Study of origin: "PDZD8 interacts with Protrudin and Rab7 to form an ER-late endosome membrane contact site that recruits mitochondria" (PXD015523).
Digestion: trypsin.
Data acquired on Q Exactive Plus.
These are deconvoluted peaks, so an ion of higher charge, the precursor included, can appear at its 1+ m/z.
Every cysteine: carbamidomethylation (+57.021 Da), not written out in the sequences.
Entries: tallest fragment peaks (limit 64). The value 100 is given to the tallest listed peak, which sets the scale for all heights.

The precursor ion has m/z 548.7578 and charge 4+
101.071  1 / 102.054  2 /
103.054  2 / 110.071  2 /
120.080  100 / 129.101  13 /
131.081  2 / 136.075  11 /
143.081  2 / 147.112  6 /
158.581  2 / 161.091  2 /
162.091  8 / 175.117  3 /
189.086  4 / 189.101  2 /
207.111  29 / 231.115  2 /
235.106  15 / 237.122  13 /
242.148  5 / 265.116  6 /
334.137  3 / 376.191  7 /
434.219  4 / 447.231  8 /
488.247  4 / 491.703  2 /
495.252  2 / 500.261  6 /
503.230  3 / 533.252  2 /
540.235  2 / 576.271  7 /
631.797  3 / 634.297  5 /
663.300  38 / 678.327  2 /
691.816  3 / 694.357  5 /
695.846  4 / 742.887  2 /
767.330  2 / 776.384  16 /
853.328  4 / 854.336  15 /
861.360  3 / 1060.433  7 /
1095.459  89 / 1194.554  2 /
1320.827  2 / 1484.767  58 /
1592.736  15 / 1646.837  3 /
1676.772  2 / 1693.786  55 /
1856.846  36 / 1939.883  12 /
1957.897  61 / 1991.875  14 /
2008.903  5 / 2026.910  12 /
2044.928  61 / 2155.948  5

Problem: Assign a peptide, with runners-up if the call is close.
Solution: FSTYTSDKDENKLSEASGGR [near certain, 99%]

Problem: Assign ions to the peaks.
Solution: 102.054 immonium E | 120.080 immonium F | 136.075 immonium Y | 161.091 internal ST-CO | 175.117 y1 | 189.086 internal ST | 207.111 a2 | 235.106 b2 | 237.122 internal TY-CO | 265.116 internal TY | 376.191 y4 | 447.231 y5 | 576.271 y6 | 631.797 y12++ | 663.300 y7 | 695.846 y13++ | 776.384 y8 | 1592.736 y15 | 1676.772 y16-NH3 | 1693.786 y16 | 1856.846 y17 | 1939.883 y18-H2O | 1957.897 y18 | 2026.910 y19-H2O | 2044.928 y19

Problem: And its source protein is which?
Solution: Zinc finger CCCH domain-containing protein 15 (ZC3H15, Q8WU90), residues 355 to 374.

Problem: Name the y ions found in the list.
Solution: y1, y4, y5, y6, y7, y8, y12, y13, y15, y16, y17, y18 and y19.